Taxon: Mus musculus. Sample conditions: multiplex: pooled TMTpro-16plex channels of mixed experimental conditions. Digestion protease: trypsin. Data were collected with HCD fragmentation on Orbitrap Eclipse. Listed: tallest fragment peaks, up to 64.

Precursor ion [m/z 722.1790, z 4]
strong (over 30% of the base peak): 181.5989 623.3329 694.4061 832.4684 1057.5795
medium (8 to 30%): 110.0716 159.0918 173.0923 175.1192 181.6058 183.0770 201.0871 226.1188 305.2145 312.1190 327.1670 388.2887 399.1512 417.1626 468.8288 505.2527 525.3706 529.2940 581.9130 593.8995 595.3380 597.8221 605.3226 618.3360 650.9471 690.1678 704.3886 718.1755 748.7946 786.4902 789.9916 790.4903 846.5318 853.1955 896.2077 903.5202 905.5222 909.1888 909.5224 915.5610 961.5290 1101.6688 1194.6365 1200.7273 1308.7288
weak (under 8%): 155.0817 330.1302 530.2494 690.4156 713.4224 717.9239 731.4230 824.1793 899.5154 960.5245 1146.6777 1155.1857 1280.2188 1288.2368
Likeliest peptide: EAESLIAK[+304.2071]K[+304.2071]IHPQTIISGWR
Estimated probability: 0.99
Mass error: +2.9 ppm
Matched intensity: 49%
Cleavages seen: 14 of 19
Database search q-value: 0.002
Taxon: Mus musculus
Measured neutral mass: 2884.687 Da
Stretches of unproven order: E1-A2, I6-K8, S17-W19
Annotation:
110.0716,immonium H
159.0918,immonium W
173.0923,a2
175.1192,y1
183.0770,b2-18
201.0871,b2
226.1188,int. PQ
305.2145,cleaved tag
312.1190,b3-18
327.1670,int. PQT
330.1302,b3
399.1512,b4-18
417.1626,b4
505.2527,y4
529.2940,y9^2+
530.2494,b5
597.8221,y10^2+
618.3360,y5
717.9239,prec-17^4+
718.1755,prec-17^4+ isotope
731.4230,y6
789.9916,b9^2+
790.4903,b9^2+ isotope
832.4684,y7
846.5318,b10^2+
960.5245,y8
1057.5795,y9
1146.6777,b8
1194.6365,y10